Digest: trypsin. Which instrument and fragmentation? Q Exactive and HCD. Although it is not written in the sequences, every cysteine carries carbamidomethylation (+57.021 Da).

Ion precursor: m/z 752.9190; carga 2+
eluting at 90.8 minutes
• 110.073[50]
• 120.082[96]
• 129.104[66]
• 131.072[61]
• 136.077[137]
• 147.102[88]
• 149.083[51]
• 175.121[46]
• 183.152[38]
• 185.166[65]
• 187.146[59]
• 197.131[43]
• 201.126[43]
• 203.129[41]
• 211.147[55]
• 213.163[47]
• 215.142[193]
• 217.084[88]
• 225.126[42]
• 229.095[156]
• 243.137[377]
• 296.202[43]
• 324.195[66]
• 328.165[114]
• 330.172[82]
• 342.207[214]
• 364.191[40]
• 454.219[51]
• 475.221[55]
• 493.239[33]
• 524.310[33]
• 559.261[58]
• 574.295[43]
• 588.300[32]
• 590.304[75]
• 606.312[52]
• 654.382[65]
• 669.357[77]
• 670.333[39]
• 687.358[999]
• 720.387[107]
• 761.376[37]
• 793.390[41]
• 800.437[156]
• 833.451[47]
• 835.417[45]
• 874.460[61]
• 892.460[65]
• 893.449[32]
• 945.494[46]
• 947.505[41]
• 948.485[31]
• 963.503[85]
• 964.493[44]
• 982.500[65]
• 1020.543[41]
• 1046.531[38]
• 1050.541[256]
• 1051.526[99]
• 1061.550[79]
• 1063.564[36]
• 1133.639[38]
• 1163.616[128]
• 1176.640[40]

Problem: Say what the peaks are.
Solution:
mz,ion
129.10,y1-H2O
136.08,imm(Y)
183.15,int. LP-CO
185.17,int. LV-CO
201.13,int. IS
211.15,int. LP
213.16,int. LV
215.14,a2
225.13,b2-H2O
243.14,b2
324.20,b3-H2O
342.21,b3
364.19,int. ISY
454.22,int. PPGMA
493.24,y5
524.31,b5-H2O
590.30,y6
669.36,y7-H2O
670.33,y7-NH3
687.36,y7
800.44,y8
945.49,y9-H2O
963.50,y9
1050.54,y10
1163.62,y11

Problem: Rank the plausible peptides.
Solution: ELVISYLPPGMASK - 0.99

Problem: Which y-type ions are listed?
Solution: y5, y6, y7, y8, y9, y10 and y11.

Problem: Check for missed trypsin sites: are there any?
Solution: Missed sites: 0.

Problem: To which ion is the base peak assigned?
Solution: m/z 687.358 is assigned as y7, that is, the last 7 residues (PPGMASK), charge 1+.

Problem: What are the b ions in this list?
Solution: b2 and b3.